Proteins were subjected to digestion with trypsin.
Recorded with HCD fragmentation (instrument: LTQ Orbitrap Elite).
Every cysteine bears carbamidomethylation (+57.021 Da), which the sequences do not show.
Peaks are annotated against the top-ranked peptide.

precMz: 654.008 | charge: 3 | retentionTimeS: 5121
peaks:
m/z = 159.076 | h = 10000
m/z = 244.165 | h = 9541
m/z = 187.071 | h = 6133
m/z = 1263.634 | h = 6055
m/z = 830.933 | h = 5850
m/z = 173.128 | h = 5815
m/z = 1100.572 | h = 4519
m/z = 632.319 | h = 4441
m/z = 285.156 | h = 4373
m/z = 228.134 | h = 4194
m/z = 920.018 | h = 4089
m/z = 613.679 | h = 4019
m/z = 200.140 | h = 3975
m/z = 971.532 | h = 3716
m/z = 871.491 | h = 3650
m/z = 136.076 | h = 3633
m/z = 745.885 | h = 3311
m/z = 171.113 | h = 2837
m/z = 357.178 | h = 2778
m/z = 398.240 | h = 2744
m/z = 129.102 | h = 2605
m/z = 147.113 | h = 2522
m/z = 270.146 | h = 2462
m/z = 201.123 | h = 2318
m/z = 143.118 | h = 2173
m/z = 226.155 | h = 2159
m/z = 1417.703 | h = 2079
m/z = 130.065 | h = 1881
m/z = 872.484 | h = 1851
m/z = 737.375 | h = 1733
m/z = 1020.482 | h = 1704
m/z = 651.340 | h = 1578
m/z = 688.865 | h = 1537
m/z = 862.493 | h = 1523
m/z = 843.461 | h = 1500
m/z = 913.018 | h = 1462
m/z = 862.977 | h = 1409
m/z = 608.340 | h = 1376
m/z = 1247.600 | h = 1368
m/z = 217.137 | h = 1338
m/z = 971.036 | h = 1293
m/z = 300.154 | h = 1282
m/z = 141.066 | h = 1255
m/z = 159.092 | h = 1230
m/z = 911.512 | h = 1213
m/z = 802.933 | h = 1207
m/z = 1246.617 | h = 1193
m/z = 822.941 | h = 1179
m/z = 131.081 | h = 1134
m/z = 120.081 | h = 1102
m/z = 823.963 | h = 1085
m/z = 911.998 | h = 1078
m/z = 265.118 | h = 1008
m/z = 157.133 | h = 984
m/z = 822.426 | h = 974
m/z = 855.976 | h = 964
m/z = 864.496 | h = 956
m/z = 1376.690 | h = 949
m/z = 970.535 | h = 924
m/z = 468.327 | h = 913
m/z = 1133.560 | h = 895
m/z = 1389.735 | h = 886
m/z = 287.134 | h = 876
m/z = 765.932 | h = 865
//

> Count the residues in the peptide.
Number of residues: 17.

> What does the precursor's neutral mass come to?
It is 1959.002 Da, since (m/z − 1.00728) × 3 gives that value.

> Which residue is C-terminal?
Lysine, K.

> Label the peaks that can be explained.
147.11  y1+ +K
244.17  y2+ +P
843.46  y7+
971.53  y8+ +Q
1100.57  y9+ +E
1263.63  y10+ +Y
632.32  y10++
688.87  y11++ +I
745.89  y12++ +N
830.93  y14++ +GL
187.07  b2+ +DA
300.15  b3+ +L
357.18  b4+ +G
129.10  y1-H2O+
226.16  y2-H2O+
1246.62  y10-NH3+
737.38  y12-NH3++
822.43  y14-NH3++
159.08  a2+
143.12  internal-LG-CO
171.11  internal-LG
200.14  internal-LN-CO
228.13  internal-LN
285.16  internal-GLN
398.24  internal-LGLN
136.08  Y immonium

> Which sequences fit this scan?
DALGLNIYEQNDRLTPK (confidence 0.99)